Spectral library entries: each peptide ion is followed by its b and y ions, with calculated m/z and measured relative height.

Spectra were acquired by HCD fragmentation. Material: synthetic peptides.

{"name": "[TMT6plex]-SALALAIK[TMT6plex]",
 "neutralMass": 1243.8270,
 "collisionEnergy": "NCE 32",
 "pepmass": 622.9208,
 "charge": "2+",
 "mz": [317.202, 376.276, 388.239, 489.360, 501.323, 560.397, 572.361, 673.481, 685.445, 744.518, 756.482, 857.602, 869.566, 928.639],
 "intensity": [46, 100, 62, 54, 75, 87, 99, 61, 80, 73, 89, 32, 50, 30],
 "ann": ["b1", "y1", "b2", "y2", "b3", "y3", "b4", "y4", "b5", "y5", "b6", "y6", "b7", "y7"]}

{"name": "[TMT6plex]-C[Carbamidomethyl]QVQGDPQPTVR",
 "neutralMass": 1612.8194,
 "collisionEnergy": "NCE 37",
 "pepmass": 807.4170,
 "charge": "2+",
 "mz": [175.119, 274.187, 390.201, 472.288, 518.259, 617.328, 697.399, 745.386, 802.408, 869.448, 917.435, 997.506, 1096.575, 1142.546, 1224.633, 1439.715],
 "intensity": [8, 1, 10, 6, 14, 9, 100, 7, 3, 2, 56, 3, 3, 5, 2, 1],
 "ann": ["y1", "y2", "b1", "y4", "b2", "b3", "y6", "b4", "b5", "y8", "b6", "y9", "y10", "b8", "y11", "b11"]}

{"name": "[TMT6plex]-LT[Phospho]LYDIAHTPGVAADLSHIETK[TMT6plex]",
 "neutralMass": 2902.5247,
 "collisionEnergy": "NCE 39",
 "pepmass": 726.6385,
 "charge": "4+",
 "mz": [343.254, 376.276, 428.758, 472.274, 477.323, 524.268, 528.816, 586.330, 606.366, 618.815, 621.848, 637.352, 657.367, 669.339, 706.901, 719.450, 735.412, 783.938, 800.416, 834.462, 856.509, 866.947, 902.991, 915.443, 924.461, 943.541, 1028.527, 1056.625, 1099.564, 1171.652, 1242.689],
 "intensity": [15, 34, 22, 7, 45, 9, 10, 7, 100, 13, 8, 10, 16, 11, 7, 69, 11, 59, 7, 5, 20, 6, 5, 39, 6, 22, 16, 9, 29, 8, 5],
 "ann": ["b1", "y1", "y5^2", "y6^2", "y2", "b2", "y7^2", "y8^2", "y3", "b8^2", "y9^2", "b3", "y10^2", "b9^2", "y11^2", "y4", "y12^2", "y13^2", "b4", "y14^2", "y5", "b14^2", "y15^2", "b5", "b15^2", "y6", "b6", "y7", "b7", "y8", "y9"]}

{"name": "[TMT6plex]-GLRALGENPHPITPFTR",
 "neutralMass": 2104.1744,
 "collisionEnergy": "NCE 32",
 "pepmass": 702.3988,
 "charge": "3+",
 "mz": [175.119, 276.167, 278.692, 287.192, 314.211, 370.753, 399.263, 400.276, 416.240, 463.785, 520.288, 520.806, 556.377, 569.333, 621.336, 637.862, 686.388, 734.420, 797.519, 831.472, 926.562, 966.039, 968.531, 1040.605, 1065.584, 1137.658, 1179.627, 1274.717],
 "intensity": [18, 2, 3, 2, 1, 1, 2, 2, 6, 16, 14, 49, 2, 41, 13, 21, 2, 9, 2, 100, 11, 2, 7, 35, 7, 3, 2, 5],
 "ann": ["y1", "y2", "b3^2", "b1", "b4^2", "b5^2", "b6^2", "b2", "y7^2", "b7^2", "y4", "b8^2", "b3", "b9^2", "y5", "b10^2", "b11^2", "y6", "b6", "y7", "b7", "b16^2", "y8", "b8", "y9", "b9", "y10", "b10"]}

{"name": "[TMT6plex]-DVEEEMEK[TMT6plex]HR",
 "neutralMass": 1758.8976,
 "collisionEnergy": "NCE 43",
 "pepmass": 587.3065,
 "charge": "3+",
 "mz": [175.119, 312.178, 335.222, 345.197, 444.266, 465.263, 529.784, 573.308, 669.436, 702.351, 708.361, 724.871, 793.400, 798.478, 831.393, 929.519, 962.434, 1058.561, 1091.476, 1187.604, 1316.647],
 "intensity": [99, 17, 4, 100, 37, 3, 3, 56, 3, 42, 2, 2, 1, 2, 39, 3, 9, 2, 7, 2, 2],
 "ann": ["y1", "y2", "y3^2", "b1", "b2", "y5^2", "y6^2", "b3", "y3", "b4", "y9^2", "b8^2", "b9^2", "y4", "b5", "y5", "b6", "y6", "b7", "y7", "y8"]}

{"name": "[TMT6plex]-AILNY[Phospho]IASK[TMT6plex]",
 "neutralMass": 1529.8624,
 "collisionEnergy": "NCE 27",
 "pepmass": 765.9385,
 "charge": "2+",
 "mz": [301.207, 376.276, 414.291, 463.308, 527.375, 534.345, 615.838, 641.418, 647.429, 884.448, 890.459, 997.532, 1004.502, 1068.569, 1117.586, 1155.601, 1230.670],
 "intensity": [67, 35, 100, 31, 46, 26, 3, 15, 16, 9, 6, 7, 21, 9, 33, 2, 17],
 "ann": ["b1", "y1", "b2", "y2", "b3", "y3", "y8^2", "b4", "y4", "b5", "y5", "b6", "y6", "b7", "y7", "b8", "y8"]}

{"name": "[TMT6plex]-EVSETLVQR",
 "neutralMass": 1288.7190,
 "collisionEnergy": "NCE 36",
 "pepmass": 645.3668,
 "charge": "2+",
 "mz": [175.119, 303.178, 359.213, 402.246, 458.281, 515.330, 545.313, 616.378, 674.356, 745.420, 775.404, 832.452, 888.488, 931.521, 987.556, 1115.615],
 "intensity": [88, 13, 76, 8, 31, 8, 16, 44, 51, 11, 95, 48, 100, 71, 59, 29],
 "ann": ["y1", "y2", "b1", "y3", "b2", "y4", "b3", "y5", "b4", "y6", "b5", "y7", "b6", "y8", "b7", "b8"]}